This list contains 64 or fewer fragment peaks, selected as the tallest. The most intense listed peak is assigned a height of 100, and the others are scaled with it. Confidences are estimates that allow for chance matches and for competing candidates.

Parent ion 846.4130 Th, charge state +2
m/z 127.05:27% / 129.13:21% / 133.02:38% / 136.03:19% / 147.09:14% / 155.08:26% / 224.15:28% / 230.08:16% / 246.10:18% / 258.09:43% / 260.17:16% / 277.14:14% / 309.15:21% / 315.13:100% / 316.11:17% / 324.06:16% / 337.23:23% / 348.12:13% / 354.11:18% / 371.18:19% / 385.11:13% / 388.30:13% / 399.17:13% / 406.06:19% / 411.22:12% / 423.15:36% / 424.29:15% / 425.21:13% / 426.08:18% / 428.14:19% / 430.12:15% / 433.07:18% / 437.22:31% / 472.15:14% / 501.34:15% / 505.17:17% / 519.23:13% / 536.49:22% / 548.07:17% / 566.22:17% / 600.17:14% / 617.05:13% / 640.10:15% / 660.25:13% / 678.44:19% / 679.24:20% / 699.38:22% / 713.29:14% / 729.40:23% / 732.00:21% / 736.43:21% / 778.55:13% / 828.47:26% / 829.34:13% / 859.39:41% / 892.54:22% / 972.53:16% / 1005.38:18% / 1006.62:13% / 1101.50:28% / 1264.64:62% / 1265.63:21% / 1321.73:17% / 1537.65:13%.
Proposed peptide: GPC(+57.02)IYEIC(+57.02)YLYLK
Certainty: confident
Runners-up: none in contention
Mods: carbamidomethylation on C3 and carbamidomethylation on C8; Elemental formula: C79H118N16O21S2; Calculated monoisotopic mass: 1690.8099 Da; Precursor mass error: +0.9 ppm; Intensity explained: 38%; Backbone bonds with an ion: 10 of 12; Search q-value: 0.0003; Source protein: Uncharacterized protein (A0A3Q7EQ62); Position in protein: 101-113; Measured neutral mass: 1690.811 Da
Ions assigned: a2 at 127.05 | y1-H2O at 129.13 | imm Y at 136.03 | y1 at 147.09 | b2 at 155.08 | y2 at 260.17 | b3 at 315.13 | y3 at 423.15 | b4 at 428.14 | y6++ at 430.12 | y4-NH3 at 519.23 | y5 at 699.38 | y6 at 859.39 | y7 at 972.53 | y8 at 1101.50 | y9 at 1264.64 | y9 M+1 at 1265.63 | y11 at 1537.65

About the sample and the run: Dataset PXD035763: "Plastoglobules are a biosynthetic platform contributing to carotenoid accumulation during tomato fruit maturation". The sample was taken from Solanum lycopersicum. The sample: strain: Micro-Tom; material: fruit plastoglobules. Digestion of the proteins employed trypsin. Measured on Orbitrap Exploris 480. Low-resolution MS/MS; allow 0.5 m/z on fragment masses.